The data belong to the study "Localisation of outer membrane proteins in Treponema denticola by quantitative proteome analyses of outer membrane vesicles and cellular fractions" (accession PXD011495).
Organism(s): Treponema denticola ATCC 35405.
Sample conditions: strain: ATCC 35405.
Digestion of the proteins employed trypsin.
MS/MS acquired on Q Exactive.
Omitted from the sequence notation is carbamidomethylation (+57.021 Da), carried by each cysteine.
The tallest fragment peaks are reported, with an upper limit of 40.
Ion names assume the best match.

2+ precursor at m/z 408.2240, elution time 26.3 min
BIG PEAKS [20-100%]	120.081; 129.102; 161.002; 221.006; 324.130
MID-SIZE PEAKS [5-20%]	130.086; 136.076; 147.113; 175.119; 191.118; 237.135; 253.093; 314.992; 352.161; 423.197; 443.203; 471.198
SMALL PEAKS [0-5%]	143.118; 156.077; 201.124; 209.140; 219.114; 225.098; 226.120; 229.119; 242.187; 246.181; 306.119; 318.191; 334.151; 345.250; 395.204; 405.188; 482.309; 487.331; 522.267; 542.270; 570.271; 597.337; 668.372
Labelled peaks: immonium F at 120.08 | y1-H2O at 129.10 | internal ADH at 324.13 | y1-NH3 at 130.09 | y1 at 147.11 | internal DH at 253.09 | internal DHV at 352.16 | internal ADHV at 423.20 | a2 at 191.12 | internal HV at 237.14 | a4 at 443.20 | b4 at 471.20 | internal HV-CO at 209.14 | y4 at 482.31 | y6 at 668.37 | y5 at 597.34 | a5 at 542.27 | internal DH-CO at 225.10 | b5 at 570.27 | y2 at 246.18 | y3 at 345.25 | b2 at 219.11
Suggested sequence: FADHVVK
Chance of being right: 0.99
PTMs: none; Elemental formula: C38H58N10O10; Calculated mass: 814.4337 Da; Error: -0.4 ppm; Explained intensity: 69%; Bond coverage: 6 of 6; Protein match: Acyltransferase family protein (TDE_1989, Q73L76); Species: Treponema denticola